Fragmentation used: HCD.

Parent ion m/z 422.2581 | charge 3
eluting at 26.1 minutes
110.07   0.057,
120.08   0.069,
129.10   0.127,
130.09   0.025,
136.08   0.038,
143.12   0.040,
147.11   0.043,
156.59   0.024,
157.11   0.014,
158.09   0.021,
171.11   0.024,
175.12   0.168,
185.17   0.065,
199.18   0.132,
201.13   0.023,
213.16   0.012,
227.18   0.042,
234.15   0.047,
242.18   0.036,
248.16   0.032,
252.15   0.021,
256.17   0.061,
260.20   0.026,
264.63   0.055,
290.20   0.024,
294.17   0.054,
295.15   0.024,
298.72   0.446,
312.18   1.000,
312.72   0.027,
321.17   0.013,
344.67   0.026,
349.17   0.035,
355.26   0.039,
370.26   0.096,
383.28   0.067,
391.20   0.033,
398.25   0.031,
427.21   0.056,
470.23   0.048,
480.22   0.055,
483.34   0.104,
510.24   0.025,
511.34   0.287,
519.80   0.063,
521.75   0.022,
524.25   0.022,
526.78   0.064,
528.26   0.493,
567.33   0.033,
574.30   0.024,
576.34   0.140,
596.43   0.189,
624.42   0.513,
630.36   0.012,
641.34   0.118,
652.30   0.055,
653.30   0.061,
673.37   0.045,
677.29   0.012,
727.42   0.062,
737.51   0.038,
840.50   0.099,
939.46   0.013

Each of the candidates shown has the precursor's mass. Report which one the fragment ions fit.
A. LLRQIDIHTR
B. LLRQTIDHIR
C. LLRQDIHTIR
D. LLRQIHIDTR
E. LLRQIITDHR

The answer is E, LLRQIITDHR. b and y ions that find a matching peak: 11 for A, 8 for B, 7 for C, 12 for D and 17 for E.

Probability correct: 0.99
Assignments:
312.18 → y2
624.42 → b5
528.26 → y4
511.34 → b4
596.43 → a5
175.12 → y1
576.34 → y9++
199.18 → a2
641.34 → y5
483.34 → a4
383.28 → b3
519.80 → y8++
256.17 → b4++
110.07 → immonium H
427.21 → y3
264.63 → y4++
294.17 → y2-H2O
227.18 → b2
737.51 → b6
567.33 → y9-H2O++
398.25 → int LRQ
312.72 → b5++
510.24 → y4-H2O
295.15 → y2-NH3
156.59 → y2++
158.09 → y1-NH3
157.11 → y1-H2O
321.17 → y5++